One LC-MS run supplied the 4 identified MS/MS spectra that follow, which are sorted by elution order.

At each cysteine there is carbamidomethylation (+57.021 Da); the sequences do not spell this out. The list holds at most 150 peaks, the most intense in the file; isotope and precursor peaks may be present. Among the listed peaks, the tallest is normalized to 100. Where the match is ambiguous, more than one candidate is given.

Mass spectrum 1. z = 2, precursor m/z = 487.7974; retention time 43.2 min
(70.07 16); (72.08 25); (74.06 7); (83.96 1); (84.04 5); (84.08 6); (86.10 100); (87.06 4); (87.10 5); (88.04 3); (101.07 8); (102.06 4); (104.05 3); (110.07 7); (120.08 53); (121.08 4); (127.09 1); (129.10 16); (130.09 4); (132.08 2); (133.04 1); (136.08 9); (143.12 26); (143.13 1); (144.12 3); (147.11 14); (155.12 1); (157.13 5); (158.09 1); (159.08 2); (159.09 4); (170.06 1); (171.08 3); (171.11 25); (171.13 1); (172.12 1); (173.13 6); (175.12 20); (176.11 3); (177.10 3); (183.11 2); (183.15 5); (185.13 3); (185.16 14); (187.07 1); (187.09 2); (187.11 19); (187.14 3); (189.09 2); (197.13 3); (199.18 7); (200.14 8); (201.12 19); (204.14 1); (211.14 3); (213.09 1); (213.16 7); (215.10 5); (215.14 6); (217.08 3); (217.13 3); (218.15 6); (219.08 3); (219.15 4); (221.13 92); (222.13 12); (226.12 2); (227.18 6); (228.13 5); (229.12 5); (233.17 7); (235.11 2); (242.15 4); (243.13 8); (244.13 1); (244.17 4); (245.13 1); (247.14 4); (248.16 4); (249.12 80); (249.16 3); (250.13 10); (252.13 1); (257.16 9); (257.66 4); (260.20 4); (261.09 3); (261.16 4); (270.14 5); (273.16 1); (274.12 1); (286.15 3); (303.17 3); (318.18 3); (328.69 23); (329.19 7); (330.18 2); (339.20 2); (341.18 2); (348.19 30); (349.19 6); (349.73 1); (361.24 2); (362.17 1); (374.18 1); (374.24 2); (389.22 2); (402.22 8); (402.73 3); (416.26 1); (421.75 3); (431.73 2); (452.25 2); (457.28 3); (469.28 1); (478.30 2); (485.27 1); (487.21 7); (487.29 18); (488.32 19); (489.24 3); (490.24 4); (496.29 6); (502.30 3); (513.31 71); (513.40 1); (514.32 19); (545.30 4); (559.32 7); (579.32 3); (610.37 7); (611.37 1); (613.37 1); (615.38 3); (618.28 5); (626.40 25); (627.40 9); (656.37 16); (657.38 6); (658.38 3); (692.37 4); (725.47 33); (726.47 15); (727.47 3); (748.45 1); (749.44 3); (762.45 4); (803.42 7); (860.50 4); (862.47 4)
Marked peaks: y1 175.12 | y3 416.26 | y4 513.31 | y4^2 257.16 | y5 626.40 | y6 725.47 | b2 249.12 | b3 348.19 | y1-NH3 158.09 | y2-NH3 286.15 | y4-NH3 496.29 | b3-H2O 330.18 | a1 74.06 | a2 221.13 | int IP-CO 183.15 | int VI-CO 185.16 | int IP 211.14 | int VI 213.16 | int FV-CO 219.15 | int IQ 242.15 | int FV 247.14 | int PIQ 339.20 | int FVIP 457.28 | imm(P) 70.07 | imm(V) 72.08 | imm(Q-NH3) 84.04 | imm(L/I) 86.10 | imm(Q) 101.07 | imm(F) 120.08 | imm(L/I) iso1 87.10 | imm(F) iso1 121.08 | a2 iso1 222.13 | b2 iso1 250.13 | y4^2 iso1 257.66 | b3 iso1 349.19 | y4 iso1 514.32 | y5 iso1 627.40 | y6 iso1 726.47 | y6 iso2 727.47
Interpretation: TFVIPIQR isolated at M+1, 98%
Modified residues: none; Formula: C46H76N12O11; Matched intensity: 58%; Species: Psylliodes chrysocephalus

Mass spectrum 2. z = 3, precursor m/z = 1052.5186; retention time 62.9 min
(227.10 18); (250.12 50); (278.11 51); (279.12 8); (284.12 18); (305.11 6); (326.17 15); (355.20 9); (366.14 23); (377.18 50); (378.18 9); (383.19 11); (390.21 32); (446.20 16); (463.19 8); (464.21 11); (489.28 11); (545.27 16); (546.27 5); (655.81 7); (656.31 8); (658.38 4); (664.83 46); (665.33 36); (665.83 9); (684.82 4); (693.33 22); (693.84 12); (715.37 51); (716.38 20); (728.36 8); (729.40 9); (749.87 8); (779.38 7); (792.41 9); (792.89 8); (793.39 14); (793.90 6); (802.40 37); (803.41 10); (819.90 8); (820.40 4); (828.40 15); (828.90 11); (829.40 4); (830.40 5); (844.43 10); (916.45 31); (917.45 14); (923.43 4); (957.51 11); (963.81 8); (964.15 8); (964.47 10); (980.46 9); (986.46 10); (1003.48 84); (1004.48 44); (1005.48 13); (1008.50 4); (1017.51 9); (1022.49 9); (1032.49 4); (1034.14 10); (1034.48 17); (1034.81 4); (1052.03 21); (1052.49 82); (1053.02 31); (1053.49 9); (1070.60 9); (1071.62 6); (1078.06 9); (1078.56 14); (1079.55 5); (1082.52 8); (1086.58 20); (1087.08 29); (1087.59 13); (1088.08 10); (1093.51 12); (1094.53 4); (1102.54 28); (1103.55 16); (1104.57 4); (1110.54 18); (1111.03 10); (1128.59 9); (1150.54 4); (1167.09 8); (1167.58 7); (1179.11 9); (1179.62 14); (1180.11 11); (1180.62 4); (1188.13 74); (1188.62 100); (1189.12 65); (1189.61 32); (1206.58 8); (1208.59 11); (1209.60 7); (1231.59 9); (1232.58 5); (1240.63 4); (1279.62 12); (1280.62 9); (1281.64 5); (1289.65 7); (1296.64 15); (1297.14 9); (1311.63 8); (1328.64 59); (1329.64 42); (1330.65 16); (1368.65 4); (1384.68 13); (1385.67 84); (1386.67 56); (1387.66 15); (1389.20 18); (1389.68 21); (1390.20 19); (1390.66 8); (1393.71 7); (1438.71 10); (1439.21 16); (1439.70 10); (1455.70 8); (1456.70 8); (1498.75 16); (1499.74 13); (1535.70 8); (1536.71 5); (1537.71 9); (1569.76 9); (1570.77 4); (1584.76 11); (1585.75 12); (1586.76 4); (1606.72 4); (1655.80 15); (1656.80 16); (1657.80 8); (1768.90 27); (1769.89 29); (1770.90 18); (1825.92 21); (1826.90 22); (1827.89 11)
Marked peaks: y3 390.21 | y4 489.28 | y6 715.37 | y7 802.40 | y8 916.45 | y9 1003.48 | y10 1102.54 | y11 1231.59 | y12 1328.64 | y12^2 664.83 | y13 1385.67 | y13^2 693.33 | y14 1498.75 | y14^2 749.87 | y15 1569.76 | y26^2 1389.20 | y27^2 1438.71 | b2 278.11 | b3 377.18 | b4 464.21 | b10 1128.59 | b12 1384.68 | b13 1455.70 | b13^2 728.36 | b14 1584.76 | b14^2 792.89 | b15 1655.80 | b15^2 828.40 | b16 1768.90 | b17 1825.92 | y9-NH3 986.46 | y12-NH3 1311.63 | y12-H2O^2 655.81 | y12-NH3^2 656.31 | y13-NH3 1368.65 | y13-NH3^2 684.82 | b4-H2O 446.20 | b5-H2O 545.27 | b10-H2O 1110.54 | b15-NH3^2 819.90 | b19-H2O^2 1017.51 | a2 250.12 | int PE 227.10 | int GPE 284.12 | int PEV 326.17 | int GPEV 383.19 | b2 iso1 279.12 | b3 iso1 378.18 | b5-H2O iso1 546.27 | y12^2 iso1 665.33 | y12^2 iso2 665.83 | y13^2 iso1 693.84 | y6 iso1 716.38 | b14^2 iso1 793.39 | y7 iso1 803.41 | b15-NH3^2 iso1 820.40 | b15^2 iso1 828.90 | b15^2 iso2 829.40 | y8 iso1 917.45 | y9 iso1 1004.48 | y10 iso1 1103.55 | y10 iso2 1104.57 | y12 iso1 1329.64 | y12 iso2 1330.65 | y13 iso1 1386.67 | y13 iso2 1387.66 | y27^2 iso1 1439.21 | b13 iso1 1456.70 | y14 iso1 1499.74 | y15 iso1 1570.77 | b14 iso1 1585.75 | b14 iso2 1586.76 | b15 iso1 1656.80 | b15 iso2 1657.80 | b16 iso1 1769.89 | b16 iso2 1770.90
Interpretation: NYVSVIDSLHQQAEALGPEVSNSPEVSQR isolated at M+2, 99%
Modified residues: none; Formula: C134H213N39O49; Matched intensity: 59%; Species: Psylliodes chrysocephalus

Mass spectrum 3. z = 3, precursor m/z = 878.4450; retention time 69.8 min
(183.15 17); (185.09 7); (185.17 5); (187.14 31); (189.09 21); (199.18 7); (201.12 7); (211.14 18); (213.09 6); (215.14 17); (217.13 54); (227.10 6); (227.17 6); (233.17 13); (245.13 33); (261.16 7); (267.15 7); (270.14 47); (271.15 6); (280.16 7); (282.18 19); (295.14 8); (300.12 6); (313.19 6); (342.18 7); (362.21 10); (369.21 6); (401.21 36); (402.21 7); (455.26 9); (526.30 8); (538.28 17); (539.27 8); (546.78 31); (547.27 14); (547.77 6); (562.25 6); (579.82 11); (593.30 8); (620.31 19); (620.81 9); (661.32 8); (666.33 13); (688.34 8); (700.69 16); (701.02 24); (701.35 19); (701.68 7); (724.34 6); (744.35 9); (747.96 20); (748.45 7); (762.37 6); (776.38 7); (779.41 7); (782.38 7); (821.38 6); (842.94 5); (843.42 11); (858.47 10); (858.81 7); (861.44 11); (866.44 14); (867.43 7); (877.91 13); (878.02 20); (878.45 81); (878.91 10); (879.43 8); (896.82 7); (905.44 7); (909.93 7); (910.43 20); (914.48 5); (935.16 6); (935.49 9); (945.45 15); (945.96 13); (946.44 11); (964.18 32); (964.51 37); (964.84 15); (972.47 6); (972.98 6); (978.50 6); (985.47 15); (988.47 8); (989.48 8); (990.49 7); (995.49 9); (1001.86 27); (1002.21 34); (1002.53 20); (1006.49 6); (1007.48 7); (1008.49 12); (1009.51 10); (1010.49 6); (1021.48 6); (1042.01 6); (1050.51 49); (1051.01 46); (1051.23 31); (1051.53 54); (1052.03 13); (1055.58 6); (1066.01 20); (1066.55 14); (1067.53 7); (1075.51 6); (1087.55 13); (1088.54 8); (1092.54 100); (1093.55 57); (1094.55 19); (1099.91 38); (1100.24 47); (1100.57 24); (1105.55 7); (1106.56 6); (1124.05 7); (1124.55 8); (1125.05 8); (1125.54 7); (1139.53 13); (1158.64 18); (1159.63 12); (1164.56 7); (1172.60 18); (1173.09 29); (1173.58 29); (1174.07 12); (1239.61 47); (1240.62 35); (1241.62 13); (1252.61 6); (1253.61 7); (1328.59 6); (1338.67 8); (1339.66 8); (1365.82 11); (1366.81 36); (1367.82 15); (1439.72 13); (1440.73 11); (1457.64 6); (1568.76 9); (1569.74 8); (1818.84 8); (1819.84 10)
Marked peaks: y3 401.21 | y4 538.28 | y5 666.33 | y6 779.41 | y7 866.44 | y8 995.49 | y9 1092.54 | y9^2 546.78 | y10 1239.61 | y10^2 620.31 | y11 1338.67 | y12 1439.72 | y13 1568.76 | y15 1818.84 | y15^2 909.93 | y16^2 945.45 | y18^2 1050.51 | y19^2 1124.05 | y20^2 1172.60 | b2 189.09 | b21^2 1164.56 | y9-NH3 1075.51 | y11-NH3^2 661.32 | y13-NH3^2 776.38 | y18-NH3^2 1042.01 | b3-H2O 270.14 | int PLA 282.18 | int PFP 342.18 | int PLAS 369.21 | int PFPL 455.26 | int PFPLA 526.30 | b3-H2O iso1 271.15 | y3 iso1 402.21 | y9^2 iso1 547.27 | y9^2 iso2 547.77 | y10^2 iso1 620.81 | y15^2 iso1 910.43 | y16^2 iso1 945.96 | y18^2 iso1 1051.01 | y9 iso1 1093.55 | y9 iso2 1094.55 | y19^2 iso1 1124.55 | y19^2 iso2 1125.05 | y19^2 iso3 1125.54 | y10 iso1 1240.62 | y10 iso2 1241.62 | y12 iso1 1440.73 | y15 iso1 1819.84
Interpretation: TSVPFPLASYETVFPESIQHPER isolated at M+2, 99%
Modified residues: none; Formula: C121H179N29O37; Matched intensity: 37%; Species: Psylliodes chrysocephalus

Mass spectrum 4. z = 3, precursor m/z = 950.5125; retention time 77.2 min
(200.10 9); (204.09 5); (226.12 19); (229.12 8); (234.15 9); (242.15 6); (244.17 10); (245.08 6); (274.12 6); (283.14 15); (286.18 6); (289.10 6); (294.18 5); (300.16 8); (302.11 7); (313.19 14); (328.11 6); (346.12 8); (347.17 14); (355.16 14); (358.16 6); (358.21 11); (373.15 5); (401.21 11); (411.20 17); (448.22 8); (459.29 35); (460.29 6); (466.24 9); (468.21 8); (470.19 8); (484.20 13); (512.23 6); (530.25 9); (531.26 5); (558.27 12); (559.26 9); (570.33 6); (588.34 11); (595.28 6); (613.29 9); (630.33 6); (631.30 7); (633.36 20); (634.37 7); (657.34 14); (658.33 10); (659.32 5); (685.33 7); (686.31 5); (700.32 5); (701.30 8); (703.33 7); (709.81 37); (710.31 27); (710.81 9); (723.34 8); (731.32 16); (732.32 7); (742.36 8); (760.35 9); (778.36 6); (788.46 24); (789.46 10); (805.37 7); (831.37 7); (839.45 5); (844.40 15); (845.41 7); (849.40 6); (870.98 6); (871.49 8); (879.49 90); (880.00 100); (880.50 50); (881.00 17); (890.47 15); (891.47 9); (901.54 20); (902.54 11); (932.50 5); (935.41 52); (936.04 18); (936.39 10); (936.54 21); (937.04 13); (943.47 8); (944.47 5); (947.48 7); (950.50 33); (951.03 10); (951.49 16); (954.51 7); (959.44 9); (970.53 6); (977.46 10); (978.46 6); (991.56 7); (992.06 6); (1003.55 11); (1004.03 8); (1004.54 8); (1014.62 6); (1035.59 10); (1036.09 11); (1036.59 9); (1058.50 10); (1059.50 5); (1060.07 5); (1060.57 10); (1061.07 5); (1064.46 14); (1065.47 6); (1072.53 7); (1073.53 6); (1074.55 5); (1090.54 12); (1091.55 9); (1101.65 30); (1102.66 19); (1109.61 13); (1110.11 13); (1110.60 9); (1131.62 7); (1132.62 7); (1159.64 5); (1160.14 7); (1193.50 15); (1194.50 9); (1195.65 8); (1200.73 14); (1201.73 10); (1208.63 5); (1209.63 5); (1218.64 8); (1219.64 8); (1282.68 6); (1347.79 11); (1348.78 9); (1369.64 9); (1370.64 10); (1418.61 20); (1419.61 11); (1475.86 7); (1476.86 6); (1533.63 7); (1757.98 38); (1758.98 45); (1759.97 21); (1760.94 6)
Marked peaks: y4 459.29 | y5 588.34 | y7 788.46 | y8 901.54 | y9 1014.62 | y10 1101.65 | y11 1200.73 | y12 1347.79 | y13 1475.86 | y16 1757.98 | y16^2 879.49 | y17^2 936.04 | y19^2 1035.59 | y21^2 1159.64 | b3 286.18 | b4 401.21 | b5 530.25 | b6 631.30 | b7 778.36 | b8 849.40 | b9 977.46 | b10 1090.54 | y5-H2O 570.33 | y16-NH3^2 870.98 | y18-NH3^2 991.56 | b5-H2O 512.23 | b6-H2O 613.29 | b7-H2O 760.35 | b9-H2O 959.44 | b10-H2O 1072.53 | int PGQ 283.14 | int AQI 313.19 | int FAQ 347.17 | int LDE 358.16 | int PGQQ 411.20 | int TFAQ 448.22 | int PGQQF 558.27 | int PGQQFV 657.34 | y4 iso1 460.29 | y7 iso1 789.46 | y16-NH3^2 iso1 871.49 | y16^2 iso1 880.00 | y16^2 iso2 880.50 | y16^2 iso3 881.00 | y8 iso1 902.54 | y17^2 iso1 936.54 | y17^2 iso2 937.04 | b9 iso1 978.46 | y18-NH3^2 iso1 992.06 | y19^2 iso1 1036.09 | y19^2 iso2 1036.59 | b10-H2O iso1 1073.53 | b10 iso1 1091.55 | y10 iso1 1102.66 | y21^2 iso1 1160.14 | y11 iso1 1201.73 | y12 iso1 1348.78 | y13 iso1 1476.86 | y16 iso1 1758.98 | y16 iso2 1759.97
Interpretation: TALDETFAQIPGQQFVSIISIEPSKK isolated at M+2, 99%
Modified residues: none; Formula: C129H207N31O41; Matched intensity: 52%; Species: Psylliodes chrysocephalus

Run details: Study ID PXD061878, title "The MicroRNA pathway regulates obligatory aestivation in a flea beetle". The sample under study is from Psylliodes chrysocephalus. Experimental condition: material: whole body, adult females (pool of 4). The digestion used trypsin. These are HCD spectra acquired on Q Exactive.